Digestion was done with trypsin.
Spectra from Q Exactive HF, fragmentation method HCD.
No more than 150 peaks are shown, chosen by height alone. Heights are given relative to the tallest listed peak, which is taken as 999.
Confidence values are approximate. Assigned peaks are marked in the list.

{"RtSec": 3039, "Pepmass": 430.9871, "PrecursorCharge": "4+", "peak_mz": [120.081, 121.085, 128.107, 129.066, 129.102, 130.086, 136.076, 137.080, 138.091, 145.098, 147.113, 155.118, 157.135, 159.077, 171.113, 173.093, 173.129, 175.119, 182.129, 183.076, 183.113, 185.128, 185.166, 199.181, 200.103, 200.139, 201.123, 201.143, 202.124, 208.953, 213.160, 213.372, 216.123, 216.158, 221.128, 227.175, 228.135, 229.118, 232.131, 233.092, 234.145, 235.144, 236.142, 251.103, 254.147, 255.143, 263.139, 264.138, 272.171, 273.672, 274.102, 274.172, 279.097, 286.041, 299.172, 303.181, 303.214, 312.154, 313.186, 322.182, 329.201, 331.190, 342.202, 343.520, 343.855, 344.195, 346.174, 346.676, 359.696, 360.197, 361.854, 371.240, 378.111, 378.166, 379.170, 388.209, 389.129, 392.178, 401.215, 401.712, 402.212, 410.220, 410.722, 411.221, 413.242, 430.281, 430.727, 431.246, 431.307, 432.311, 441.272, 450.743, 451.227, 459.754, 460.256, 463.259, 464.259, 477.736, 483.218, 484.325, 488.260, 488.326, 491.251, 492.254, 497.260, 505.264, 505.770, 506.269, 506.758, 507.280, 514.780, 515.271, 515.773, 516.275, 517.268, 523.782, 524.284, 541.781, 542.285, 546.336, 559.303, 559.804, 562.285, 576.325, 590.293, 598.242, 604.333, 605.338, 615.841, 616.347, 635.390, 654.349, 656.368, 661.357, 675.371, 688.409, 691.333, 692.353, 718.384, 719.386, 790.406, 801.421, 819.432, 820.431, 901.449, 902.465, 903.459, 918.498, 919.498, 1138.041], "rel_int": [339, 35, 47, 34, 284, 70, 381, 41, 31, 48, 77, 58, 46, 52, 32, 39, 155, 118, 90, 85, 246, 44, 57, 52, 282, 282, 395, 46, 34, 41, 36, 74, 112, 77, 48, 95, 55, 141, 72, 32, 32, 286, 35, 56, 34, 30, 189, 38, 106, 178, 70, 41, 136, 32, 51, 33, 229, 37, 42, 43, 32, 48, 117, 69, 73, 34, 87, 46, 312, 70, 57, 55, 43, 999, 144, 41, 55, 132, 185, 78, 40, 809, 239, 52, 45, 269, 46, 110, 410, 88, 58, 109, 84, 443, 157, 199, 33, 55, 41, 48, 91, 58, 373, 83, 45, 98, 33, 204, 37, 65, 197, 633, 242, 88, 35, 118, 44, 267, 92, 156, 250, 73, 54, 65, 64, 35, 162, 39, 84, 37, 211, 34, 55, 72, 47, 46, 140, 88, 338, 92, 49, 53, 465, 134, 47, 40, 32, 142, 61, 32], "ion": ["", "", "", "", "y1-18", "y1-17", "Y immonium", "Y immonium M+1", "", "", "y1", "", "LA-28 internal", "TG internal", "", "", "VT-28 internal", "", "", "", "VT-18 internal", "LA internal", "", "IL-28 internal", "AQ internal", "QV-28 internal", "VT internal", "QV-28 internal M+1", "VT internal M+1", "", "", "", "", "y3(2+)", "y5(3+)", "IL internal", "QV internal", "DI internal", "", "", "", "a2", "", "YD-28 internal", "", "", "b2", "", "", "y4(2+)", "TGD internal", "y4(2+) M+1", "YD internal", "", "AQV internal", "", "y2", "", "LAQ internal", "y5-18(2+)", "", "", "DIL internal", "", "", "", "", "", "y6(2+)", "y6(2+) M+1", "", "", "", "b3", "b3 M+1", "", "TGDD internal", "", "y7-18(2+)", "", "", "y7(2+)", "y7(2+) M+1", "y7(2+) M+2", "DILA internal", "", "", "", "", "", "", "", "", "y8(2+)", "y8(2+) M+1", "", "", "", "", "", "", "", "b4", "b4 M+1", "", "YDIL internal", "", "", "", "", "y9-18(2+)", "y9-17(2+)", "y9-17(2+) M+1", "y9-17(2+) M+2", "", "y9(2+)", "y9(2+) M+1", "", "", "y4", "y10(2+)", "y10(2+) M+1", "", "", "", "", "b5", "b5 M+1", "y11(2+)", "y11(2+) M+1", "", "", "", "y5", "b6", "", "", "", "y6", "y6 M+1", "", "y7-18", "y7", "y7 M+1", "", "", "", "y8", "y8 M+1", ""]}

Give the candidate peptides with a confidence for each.
#1 VYDILAQVTGDDKRK: very high

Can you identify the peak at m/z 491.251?
The peak at m/z 491.251 is assigned to b4, which represents the first 4 residues (VYDI), charge 1+.

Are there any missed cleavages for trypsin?
The enzyme failed to cut after K13 and R14, giving a count of 2.

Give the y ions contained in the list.
y1, y2, y3, y4, y5, y6, y7, y8, y9, y10 and y11.

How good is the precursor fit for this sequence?
That is an error of +2.2 ppm, since the calculated m/z is 430.9862.